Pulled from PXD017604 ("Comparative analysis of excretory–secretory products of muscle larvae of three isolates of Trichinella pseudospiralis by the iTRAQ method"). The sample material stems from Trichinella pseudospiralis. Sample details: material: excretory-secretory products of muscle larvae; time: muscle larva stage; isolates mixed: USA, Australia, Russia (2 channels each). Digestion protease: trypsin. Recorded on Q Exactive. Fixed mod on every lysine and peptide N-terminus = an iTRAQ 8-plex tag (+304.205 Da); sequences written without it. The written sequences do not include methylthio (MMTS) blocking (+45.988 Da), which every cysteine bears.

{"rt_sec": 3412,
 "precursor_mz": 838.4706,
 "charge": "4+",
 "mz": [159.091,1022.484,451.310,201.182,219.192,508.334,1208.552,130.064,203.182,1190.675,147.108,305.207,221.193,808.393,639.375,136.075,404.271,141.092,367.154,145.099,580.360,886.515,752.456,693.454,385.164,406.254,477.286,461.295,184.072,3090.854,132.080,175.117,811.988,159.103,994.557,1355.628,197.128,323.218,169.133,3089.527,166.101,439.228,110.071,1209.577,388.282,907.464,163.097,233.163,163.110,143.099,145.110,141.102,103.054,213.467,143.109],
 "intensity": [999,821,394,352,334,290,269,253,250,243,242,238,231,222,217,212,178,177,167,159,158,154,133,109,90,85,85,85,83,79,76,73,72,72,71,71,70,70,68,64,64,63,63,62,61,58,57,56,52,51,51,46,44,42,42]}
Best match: TATDDVDWFLLFKPVNQLMGK (0.99)
Formula: C134[13C]21H244N35[15N]3O41S
Mass error: +0.6 ppm
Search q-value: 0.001
Peaks accounted for:
451.31 → y1
508.33 → y2
639.38 → y3
752.46 → y4
994.56 → y6
1190.68 → y8
811.99 → y9(2+)
406.25 → b1
808.39 → b5
907.46 → b6
1022.48 → b7
1208.55 → b8
1355.63 → b9
169.13 → internal PV-CO
197.13 → internal PV
439.23 → internal PVNQ
693.45 → internal LFK
159.09 → immonium W